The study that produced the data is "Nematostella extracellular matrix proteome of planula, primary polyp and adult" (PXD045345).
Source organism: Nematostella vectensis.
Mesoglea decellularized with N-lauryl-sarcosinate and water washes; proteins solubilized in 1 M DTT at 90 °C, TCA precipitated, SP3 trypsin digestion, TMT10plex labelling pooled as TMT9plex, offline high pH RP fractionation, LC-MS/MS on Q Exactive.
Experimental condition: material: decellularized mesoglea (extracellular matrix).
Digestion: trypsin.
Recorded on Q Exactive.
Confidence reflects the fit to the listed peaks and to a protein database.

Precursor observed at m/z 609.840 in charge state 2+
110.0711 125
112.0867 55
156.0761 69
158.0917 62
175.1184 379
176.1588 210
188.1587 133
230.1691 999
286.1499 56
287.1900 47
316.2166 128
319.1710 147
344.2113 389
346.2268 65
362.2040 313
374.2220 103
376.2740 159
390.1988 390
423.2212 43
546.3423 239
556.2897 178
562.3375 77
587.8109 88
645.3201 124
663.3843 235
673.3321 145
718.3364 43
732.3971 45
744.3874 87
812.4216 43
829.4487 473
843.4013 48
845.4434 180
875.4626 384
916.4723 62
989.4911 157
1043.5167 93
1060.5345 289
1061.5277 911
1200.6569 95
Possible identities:
1. (+229.16)-NPDTGEK(+229.16)	secure, 98%
Formula: C46[13C]8H89N11[15N]2O18
Explained intensity: 33%
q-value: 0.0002
Measured neutral mass: 1217.665 Da
Order not shown by the fragments: P2-D3, G5-E6
Annotated peaks:
ion	m/z
whole tag	230.1691
a1	316.2166
b1	344.2113
y1	376.2740
b3	556.2897
y3	562.3375
y4	663.3843
b6	843.4013
y6	875.4626